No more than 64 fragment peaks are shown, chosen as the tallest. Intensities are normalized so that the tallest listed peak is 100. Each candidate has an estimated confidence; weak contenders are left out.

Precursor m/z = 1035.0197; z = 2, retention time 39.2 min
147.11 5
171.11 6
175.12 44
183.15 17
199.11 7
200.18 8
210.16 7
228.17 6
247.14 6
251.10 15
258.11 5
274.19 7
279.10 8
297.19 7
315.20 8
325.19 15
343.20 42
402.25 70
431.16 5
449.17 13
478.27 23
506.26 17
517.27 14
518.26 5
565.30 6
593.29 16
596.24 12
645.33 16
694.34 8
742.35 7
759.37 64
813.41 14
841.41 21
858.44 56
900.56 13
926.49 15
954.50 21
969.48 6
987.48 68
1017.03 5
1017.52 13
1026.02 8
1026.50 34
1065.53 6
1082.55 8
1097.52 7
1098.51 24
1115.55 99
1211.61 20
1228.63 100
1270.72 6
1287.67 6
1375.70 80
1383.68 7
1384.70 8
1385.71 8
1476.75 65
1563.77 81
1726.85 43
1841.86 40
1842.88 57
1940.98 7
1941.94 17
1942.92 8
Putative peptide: KVDYSTFLQEVNQDQVR
Estimated probability: 99%
Calculated monoisotopic mass: 2068.0225 Da | Share of listed intensity explained: 88% | Precursor neutral mass: 2068.025 Da | Residues whose order the peaks leave open: K1-V2
Explained peaks:
147.11 5 ?
171.11 6 ?
175.12 44 y1
183.15 17 ?
199.11 7 ?
200.18 8 a2
210.16 7 b2-H2O
228.17 6 b2
247.14 6 ?
251.10 15 internal YS
258.11 5 internal QE
274.19 7 y2
279.10 8 internal DY
297.19 7 ?
315.20 8 a3
325.19 15 b3-H2O
343.20 42 b3
402.25 70 y3
431.16 5 ?
449.17 13 ?
478.27 23 a4
506.26 17 b4
517.27 14 y4
518.26 5 internal FLQE
565.30 6 a5
593.29 16 b5
596.24 12 ?
645.33 16 y5
694.34 8 b6
742.35 7 y6-NH3
759.37 64 y6
813.41 14 a7
841.41 21 b7
858.44 56 y7
900.56 13 ?
926.49 15 a8
954.50 21 b8
969.48 6 y8-H2O
987.48 68 y8
1017.03 5 ?
1017.52 13 ?
1026.02 8 p-H2O++
1026.50 34 p-NH3++
1065.53 6 b9-NH3
1082.55 8 b9
1097.52 7 y9-H2O
1098.51 24 y9-NH3
1115.55 99 y9
1211.61 20 b10
1228.63 100 y10
1270.72 6 ?
1287.67 6 ?
1375.70 80 y11
1383.68 7 ?
1384.70 8 ?
1385.71 8 ?
1476.75 65 y12
1563.77 81 y13
1726.85 43 y14
1841.86 40 y15
1842.88 57 y15 iso1
1940.98 7 ?
1941.94 17 ?
1942.92 8 ?

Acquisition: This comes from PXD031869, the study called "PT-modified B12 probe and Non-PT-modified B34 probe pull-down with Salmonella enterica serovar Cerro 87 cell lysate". The biological source of the sample is Salmonella enterica subsp. enterica serovar Cerro. Experimental condition: strain: Cerro 87; material: cell lysate pull-down; medium: LB; treatment: PT-modified DNA probe B12 pull-down. The peptides result from digestion with trypsin. Spectrometer: Q Exactive.